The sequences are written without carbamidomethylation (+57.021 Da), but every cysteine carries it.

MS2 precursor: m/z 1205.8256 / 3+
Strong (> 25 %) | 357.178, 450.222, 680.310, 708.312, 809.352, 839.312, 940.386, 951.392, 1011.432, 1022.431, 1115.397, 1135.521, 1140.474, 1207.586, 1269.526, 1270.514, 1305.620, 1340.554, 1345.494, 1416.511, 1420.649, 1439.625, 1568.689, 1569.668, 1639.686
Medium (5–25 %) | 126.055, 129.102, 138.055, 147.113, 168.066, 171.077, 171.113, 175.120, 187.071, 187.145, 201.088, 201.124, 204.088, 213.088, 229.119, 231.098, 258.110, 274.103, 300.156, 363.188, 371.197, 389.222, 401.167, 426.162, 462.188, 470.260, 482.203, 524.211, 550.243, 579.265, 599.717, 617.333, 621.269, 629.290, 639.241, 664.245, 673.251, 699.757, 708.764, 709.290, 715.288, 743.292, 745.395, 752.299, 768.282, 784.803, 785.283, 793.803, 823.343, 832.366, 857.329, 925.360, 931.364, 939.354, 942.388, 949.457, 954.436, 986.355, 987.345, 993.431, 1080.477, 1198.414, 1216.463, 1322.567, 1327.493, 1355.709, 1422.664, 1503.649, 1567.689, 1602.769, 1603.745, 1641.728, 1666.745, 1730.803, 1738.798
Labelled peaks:
ion	m/z
y1	147.113
y3	363.188
y4	450.222
y5	579.265
y6	680.310
y7	809.352
y8	940.386
y9	1011.432
y10	1140.474
y11	1269.526
y12	1340.554
y13	1439.625
y14	1568.689
y15	1639.686
y16	1738.798
b2	201.088
b6	639.241
b7	768.282
b8	839.312
b9	986.355
b10	1115.397
b11	1216.463
b12	1345.494
b12(2+)	673.251
b13	1416.511
b13(2+)	708.764
b18(2+)	939.354
y1-18	129.102
y8-17(2+)	462.188
y9-18	993.431
y12-18	1322.567
b11-18	1198.414
b11-18(2+)	599.717
b12-18	1327.493
b12-18(2+)	664.245
b13-18(2+)	699.757
b15-18(2+)	793.803
int VA	171.113
int GE	187.071
int EV-28	201.124
int ET-18	213.088
int EV	229.119
int ET	231.098
int SGE	274.103
int EVA	300.156
int GEVA	357.178
int AEEA	401.167
Proposed peptide: AEDGHEEAM[Oxidation]ETEASTSGEVAEVAEEAMETESSEK
How sure: 0.99
Could also be: nothing close
Chemical formula: C142H223N37O69S2; Intensity explained: 59%; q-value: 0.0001; Organism: Homo sapiens; Order taken from the database: A1-E2, D3-E6, S14-E18, S32-E33

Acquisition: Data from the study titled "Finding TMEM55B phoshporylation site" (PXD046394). organism=Homo sapiens. Sample conditions: strain: U2OS; material: cells; genotype: TMEM55B wild type-GFP expression (adenovirus); extract: GFP pull-down, gel band, chymotrypsin digest. Spectra were recorded on Orbitrap Fusion Lumos using HCD fragmentation.